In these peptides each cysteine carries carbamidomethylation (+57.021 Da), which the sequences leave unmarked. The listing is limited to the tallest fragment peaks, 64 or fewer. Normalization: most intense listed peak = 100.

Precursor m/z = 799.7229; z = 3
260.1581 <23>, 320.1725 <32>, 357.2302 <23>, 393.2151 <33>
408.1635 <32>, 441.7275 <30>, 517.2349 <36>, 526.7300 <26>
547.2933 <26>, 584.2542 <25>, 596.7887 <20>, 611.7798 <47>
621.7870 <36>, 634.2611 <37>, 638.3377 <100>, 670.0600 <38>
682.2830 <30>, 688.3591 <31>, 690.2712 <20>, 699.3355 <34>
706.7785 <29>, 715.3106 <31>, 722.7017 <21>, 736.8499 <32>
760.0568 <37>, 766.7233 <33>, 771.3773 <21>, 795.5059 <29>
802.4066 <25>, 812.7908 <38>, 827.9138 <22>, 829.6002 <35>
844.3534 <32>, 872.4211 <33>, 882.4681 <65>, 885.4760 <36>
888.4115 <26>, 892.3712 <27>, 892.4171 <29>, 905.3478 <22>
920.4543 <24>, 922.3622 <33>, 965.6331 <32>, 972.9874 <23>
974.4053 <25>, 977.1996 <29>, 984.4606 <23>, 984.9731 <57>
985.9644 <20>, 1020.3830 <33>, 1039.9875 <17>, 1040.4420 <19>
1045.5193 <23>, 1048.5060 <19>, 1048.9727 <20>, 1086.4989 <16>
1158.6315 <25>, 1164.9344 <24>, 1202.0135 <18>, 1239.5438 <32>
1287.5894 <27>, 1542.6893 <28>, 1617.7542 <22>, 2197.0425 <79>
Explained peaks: 638.3377 = y5, 882.4681 = y7 +PF, 441.7275 = y7 2+, 1045.5193 = y8 +Y, 984.4606 = y16 2+, 1048.5060 = y17 2+ +Q, 699.3355 = y17 3+, 2197.0425 = y18 +T, 1239.5438 = b11, 1039.9875 = y17-NH3 2+
Best match: SITQEADLHEDIYPFPTQHR 0.90
Mods: none
Calculated mass: 2396.1397 Da
Mass error: +3.0 ppm
Intensity explained: 21%
Bonds covered: 7 of 19
From protein: Leucine rich repeat containing 37A (Lrrc37a, B1AWG4)
Position in protein: 1007-1026
Organism: Mus musculus

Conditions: Sample species: Mus musculus. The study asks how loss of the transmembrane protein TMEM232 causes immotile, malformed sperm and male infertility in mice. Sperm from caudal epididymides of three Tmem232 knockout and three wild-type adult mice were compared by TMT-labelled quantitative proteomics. Recorded for this sample: material: sperm from caudal epididymis; time: 8 weeks old; multiplexed genotypes: Tmem232 knockout and wild type. The sample was digested using trypsin. Analysis was carried out on timsTOF Pro. Fragment m/z values are singly charged equivalents where a charge could be assigned, and as recorded otherwise.